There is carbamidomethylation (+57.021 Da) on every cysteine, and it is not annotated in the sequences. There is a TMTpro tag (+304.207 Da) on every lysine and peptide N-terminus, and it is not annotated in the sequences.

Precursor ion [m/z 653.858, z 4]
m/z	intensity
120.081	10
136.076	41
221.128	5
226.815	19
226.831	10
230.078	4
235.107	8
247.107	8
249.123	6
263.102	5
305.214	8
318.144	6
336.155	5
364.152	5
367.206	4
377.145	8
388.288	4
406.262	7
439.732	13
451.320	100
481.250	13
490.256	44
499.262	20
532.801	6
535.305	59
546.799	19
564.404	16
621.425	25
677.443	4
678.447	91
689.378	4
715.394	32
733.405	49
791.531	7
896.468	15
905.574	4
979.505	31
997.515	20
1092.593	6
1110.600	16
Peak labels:
ion	m/z
y1 +K	451.32
y2 +L	564.40
y3 +G	621.43
y4 +G	678.45
y5 +I	791.53
y6 +N	905.57
b1 +T	406.26
b2 +E	535.31
b4 +PT	733.41
b5 +Y	896.47
b6 +T	997.52
b7 +L	1110.60
b4-H2O	715.39
b6-H2O	979.51
b7-H2O	1092.59
int. TF-CO	221.13
int. DN	230.08
int. YA	235.11
int. TF	249.12
int. FD	263.10
int. YAT-H2O	318.14
int. YAT	336.16
int. TFD	364.15
int. FDN	377.15
Imm-F	120.08
Imm-Y	136.08
whole tag	305.21
Likeliest peptide: TEPTYTLYATFDNIGGLK
Match confidence: leaning, 65%
Also possible: TEPTYTIYATFDNIGGLK, doubtful, 35%
These differ only by I and L, which have the same mass.
Neutral mass: 2611.403 Da

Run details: Digestion enzyme: trypsin. Mass spectrometer: Orbitrap Fusion Lumos.